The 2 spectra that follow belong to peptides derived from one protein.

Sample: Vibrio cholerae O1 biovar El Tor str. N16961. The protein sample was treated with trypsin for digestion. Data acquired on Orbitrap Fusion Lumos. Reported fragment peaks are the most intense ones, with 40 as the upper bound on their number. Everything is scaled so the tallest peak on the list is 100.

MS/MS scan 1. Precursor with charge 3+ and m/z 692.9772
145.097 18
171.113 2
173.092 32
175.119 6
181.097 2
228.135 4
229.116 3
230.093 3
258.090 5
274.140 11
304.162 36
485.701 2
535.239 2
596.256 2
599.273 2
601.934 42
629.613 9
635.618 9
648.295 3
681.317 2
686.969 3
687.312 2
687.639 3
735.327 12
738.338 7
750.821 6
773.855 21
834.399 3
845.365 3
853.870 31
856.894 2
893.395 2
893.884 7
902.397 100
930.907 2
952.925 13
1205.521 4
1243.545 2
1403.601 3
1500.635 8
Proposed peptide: TATPC(+57.02)ANRPNC(+57.02)VSTQDER
Confidence: firm, 99%
Fragment ions:
- a2+, 145.097
- b2+, 173.092
- y1+, 175.119
- internal-PC(+57.02), 258.090
- b3+, 274.140
- y2+, 304.162
- internal-PC(+57.02)ANR, 599.273
- y15+++, 601.934
- y16+++, 635.618
- y5+, 648.295
- y11++, 681.317
- p-H2O+++, 686.969
- y6+, 735.327
- y12++, 738.338
- y13++, 773.855
- y7+, 834.399
- y14-NH3++, 845.365
- y14++, 853.870
- y15-H2O++, 893.395
- y15-NH3++, 893.884
- y15++, 902.397
- y16++, 952.925
- y10+, 1205.521

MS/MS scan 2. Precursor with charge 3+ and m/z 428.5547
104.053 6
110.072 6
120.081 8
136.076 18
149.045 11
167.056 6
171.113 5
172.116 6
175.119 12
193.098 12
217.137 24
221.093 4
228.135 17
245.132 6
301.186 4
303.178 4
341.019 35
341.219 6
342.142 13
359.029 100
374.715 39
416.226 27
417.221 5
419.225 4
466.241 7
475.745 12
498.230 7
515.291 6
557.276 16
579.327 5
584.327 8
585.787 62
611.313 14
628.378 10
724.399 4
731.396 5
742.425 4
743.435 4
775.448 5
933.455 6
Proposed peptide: IGYSDFGVNRR
Confidence: firm, 99%
Fragment ions:
- immonium F, 120.081
- immonium Y, 136.076
- b2+, 171.113
- y1+, 175.119
- y6++, 374.715
- y8++, 475.745
- y9++, 557.276
- y5-NH3+, 584.327
- y10++, 585.787
- y6-NH3+, 731.396
- y8-NH3+, 933.455
Probably mixed in: LNLVPGSR, 2+, precursor 428.26. Ions: b2+ 228.135, b3+ 341.219, y4+ 416.226, y5+ 515.291, y6+ 628.378, y7+ 742.425

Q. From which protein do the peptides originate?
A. Uncharacterized protein (VC_2378, Q9KPI9).

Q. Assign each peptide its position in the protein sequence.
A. TATPCANRPNCVSTQDER (28-45), IGYSDFGVNRR (116-126).

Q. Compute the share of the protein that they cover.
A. covered=29; length=144 residues; coverage=20%